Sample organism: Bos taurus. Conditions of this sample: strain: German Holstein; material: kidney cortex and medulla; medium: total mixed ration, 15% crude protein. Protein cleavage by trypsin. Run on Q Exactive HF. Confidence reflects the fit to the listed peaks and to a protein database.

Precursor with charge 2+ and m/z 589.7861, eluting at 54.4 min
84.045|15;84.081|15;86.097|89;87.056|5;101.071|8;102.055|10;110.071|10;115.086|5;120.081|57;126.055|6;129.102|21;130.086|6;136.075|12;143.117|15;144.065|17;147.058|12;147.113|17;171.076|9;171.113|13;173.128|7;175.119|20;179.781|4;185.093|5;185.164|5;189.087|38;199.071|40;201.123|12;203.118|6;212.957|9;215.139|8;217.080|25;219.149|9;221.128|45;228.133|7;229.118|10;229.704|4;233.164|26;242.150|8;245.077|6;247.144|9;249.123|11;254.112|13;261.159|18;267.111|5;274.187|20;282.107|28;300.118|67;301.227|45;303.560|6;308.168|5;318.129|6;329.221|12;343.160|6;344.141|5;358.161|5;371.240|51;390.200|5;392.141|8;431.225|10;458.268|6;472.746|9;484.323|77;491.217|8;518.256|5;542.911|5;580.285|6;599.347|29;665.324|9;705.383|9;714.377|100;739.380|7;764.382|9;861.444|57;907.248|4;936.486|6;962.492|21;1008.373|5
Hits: {"DTTFN[Deamidated]DIPVR": "99%"}
Elemental formula: C51H79N13O19; Theoretical neutral mass: 1177.5615 Da; Error: -3.3 ppm; Matched intensity: 59%; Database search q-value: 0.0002
Peak assignments:
86.097,L/I immonium
120.081,F immonium
175.119,y1
189.087,a2
199.071,b2-H2O
201.123,internal-DI-CO
217.080,b2
221.128,internal-TF-CO
229.118,internal-DI
249.123,internal-TF
274.187,y2
300.118,b3-H2O
318.129,b3
371.240,y3
431.225,y7^2+
472.746,y8-H2O^2+
484.323,y4
599.347,y5
714.377,y6
861.444,y7
962.492,y8